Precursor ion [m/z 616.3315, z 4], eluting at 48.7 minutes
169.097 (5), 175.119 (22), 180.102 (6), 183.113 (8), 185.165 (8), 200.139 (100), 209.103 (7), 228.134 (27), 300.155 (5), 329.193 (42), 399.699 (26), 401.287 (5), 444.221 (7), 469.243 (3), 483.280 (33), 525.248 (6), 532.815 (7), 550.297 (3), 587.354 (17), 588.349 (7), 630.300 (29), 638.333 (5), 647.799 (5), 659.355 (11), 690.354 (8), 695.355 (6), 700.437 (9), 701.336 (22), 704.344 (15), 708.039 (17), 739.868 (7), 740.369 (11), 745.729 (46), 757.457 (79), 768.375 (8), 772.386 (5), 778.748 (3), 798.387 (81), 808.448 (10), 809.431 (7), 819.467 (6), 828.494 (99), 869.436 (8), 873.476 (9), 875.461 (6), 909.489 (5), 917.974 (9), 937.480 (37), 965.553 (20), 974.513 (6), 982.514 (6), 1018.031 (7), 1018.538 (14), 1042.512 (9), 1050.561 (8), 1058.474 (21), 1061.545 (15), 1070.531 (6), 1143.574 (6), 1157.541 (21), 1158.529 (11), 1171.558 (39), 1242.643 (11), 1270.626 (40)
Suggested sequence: [+57.0215]-AVLSAEQLRDEEVHAGLGELLR (70%)
What each peak is: 200.14 is a2 | 828.49 is y8 | 757.46 is y7 | 745.73 is y20+++ | 483.28 is y9++ | 228.13 is b2 | 175.12 is y1 | 965.55 is y9 | 708.04 is y19+++ | 587.35 is y5 | 1061.55 is y19++ | 1018.54 is y18++ isotope | 740.37 is b13-H2O++ | 700.44 is y6 | 1018.03 is y18++ | 532.82 is y10++ | 209.10 is int HA | 982.51 is y17++ | 300.16 is int LGE | 401.29 is y3 | 778.75 is y21+++

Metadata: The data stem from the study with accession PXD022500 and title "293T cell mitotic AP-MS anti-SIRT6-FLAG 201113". The material is from Homo sapiens. Conditions of this sample: strain: HEK293T; material: cells; treatment: paclitaxel (mitotic arrest); time: mitosis; medium: DMEM with 10% fetal bovine serum; extract: anti-FLAG immunoprecipitation, in-gel digest. Protein digestion was performed with trypsin. Precursors were fragmented using HCD; instrument: Q Exactive HF.